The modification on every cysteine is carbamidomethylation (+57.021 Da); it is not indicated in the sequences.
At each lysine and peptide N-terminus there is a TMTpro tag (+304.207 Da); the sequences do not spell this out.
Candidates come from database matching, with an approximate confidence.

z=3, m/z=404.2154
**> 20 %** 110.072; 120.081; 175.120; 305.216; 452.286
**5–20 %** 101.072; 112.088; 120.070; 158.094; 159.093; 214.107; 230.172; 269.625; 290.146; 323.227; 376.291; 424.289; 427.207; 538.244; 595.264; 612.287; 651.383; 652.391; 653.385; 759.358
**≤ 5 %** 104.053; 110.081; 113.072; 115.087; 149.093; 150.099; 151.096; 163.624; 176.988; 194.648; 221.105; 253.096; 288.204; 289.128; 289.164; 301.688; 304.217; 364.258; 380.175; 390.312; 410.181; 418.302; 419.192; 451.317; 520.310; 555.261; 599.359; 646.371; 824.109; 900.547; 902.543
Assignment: FFGQHDR
Confidence: very high
Modifications: only the fixed ones; Calculated monoisotopic mass: 1209.6215 Da; Precursor mass error: +2.3 ppm; Bonds covered: 6 of 6; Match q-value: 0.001; From protein: Protein kinase C binding protein 1 (Zmynd8, Q80Y82); Location: 331-337; Protein's organism: Mus musculus; Measured neutral mass: 1209.624 Da
Annotated peaks: imm. Q = 101.072 | imm. H = 110.072 | imm. R-NH3 = 112.088 | imm. F = 120.081 | y1-NH3 = 158.094 | y1 = 175.120 | y3^2+ = 214.107 | internal HD = 253.096 | y4-NH3^2+ = 269.625 | y2 = 290.146 | cleaved tag = 305.216 | y3-NH3 = 410.181 | a1 = 424.289 | y3 = 427.207 | b1 = 452.286 | y4-NH3 = 538.244 | y4 = 555.261 | y5-NH3 = 595.264 | b2 = 599.359 | y5 = 612.287 | y6 = 759.358

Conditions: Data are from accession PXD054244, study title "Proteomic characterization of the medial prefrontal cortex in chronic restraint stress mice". This one is from Mus musculus. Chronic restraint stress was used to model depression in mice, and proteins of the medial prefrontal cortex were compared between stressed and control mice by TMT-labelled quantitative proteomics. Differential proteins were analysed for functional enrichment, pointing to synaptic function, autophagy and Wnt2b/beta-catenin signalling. Recorded for this sample: material: medial prefrontal cortex. enzyme=trypsin. Acquisition was done on Orbitrap Fusion Lumos.